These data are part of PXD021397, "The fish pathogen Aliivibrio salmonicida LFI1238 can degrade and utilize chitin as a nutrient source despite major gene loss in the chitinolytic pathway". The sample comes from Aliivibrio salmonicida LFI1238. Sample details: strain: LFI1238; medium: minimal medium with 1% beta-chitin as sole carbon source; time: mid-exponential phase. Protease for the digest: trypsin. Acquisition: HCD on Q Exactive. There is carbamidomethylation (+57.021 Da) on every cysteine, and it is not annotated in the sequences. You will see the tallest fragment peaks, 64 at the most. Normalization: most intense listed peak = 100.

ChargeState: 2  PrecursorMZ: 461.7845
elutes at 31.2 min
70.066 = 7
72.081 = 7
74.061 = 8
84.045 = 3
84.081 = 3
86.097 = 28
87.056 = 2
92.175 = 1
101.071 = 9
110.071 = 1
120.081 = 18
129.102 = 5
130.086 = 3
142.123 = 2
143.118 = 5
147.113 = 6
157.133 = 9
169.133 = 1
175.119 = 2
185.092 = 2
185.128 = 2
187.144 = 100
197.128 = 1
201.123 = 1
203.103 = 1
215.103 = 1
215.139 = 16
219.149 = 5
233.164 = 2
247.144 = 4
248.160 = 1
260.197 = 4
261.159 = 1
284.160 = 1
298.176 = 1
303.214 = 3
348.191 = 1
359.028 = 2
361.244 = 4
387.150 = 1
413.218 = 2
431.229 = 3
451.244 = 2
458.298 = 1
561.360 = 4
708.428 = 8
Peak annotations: y1 +K = 147.113 | y2 +L = 260.197 | y3 +T = 361.244 | y5 +VT = 561.360 | y6 +F = 708.428 | b2 +TL = 215.139 | y1-H2O = 129.102 | y1-NH3 = 130.086 | b2-H2O = 197.128 | a1 = 74.061 | a2 = 187.144 | int(TT-H2O) = 185.092 | int(VT) = 201.123 | int(TT) = 203.103 | int(FV-CO) = 219.149 | int(LF-CO) = 233.164 | int(FV) = 247.144 | int(LF) = 261.159 | int(FVT) = 348.191 | Imm-V = 72.081 | Imm-K-NH3 = 84.081 | Imm-L/I = 86.097 | Imm-F = 120.081
Match: TLFVTTLK
How sure: confident
Theoretical neutral mass: 921.5535 Da | Share of listed intensity explained: 79% | Protein: Aminotransferase (aspC, B6EMI6) | Organism: Aliivibrio salmonicida | Measured neutral mass: 921.554 Da | Residues whose order the peaks leave open: T1-L2, V4-T5